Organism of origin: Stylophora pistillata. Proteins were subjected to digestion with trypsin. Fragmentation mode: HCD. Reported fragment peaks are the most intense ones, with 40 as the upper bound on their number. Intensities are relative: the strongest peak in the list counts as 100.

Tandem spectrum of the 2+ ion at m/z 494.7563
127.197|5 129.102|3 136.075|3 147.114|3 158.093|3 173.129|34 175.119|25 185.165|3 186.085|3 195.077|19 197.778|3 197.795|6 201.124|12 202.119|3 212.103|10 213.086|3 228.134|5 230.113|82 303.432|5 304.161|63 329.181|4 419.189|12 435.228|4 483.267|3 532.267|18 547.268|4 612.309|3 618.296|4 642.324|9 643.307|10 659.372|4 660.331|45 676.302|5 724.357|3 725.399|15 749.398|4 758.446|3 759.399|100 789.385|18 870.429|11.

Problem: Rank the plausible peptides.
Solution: TQVQLDER
Confidence: secure, 99%

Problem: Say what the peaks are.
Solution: y6 at 759.40; b2 at 230.11; y2 at 304.16; y5 at 660.33; y1 at 175.12; y4 at 532.27; y3 at 419.19; y7-NH3 at 870.43; b2-H2O at 212.10; y5-NH3 at 643.31; y5-H2O at 642.32; internal QV at 228.13; b3 at 329.18; y7-H2O²⁺ at 435.23; a2 at 202.12; y1-NH3 at 158.09; b2-NH3 at 213.09

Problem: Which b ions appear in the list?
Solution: b2 and b3.

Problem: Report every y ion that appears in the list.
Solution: y1, y2, y3, y4, y5 and y6.

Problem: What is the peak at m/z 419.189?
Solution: m/z 419.189 corresponds to y3, i.e. the last 3 residues (DER), charge 1+.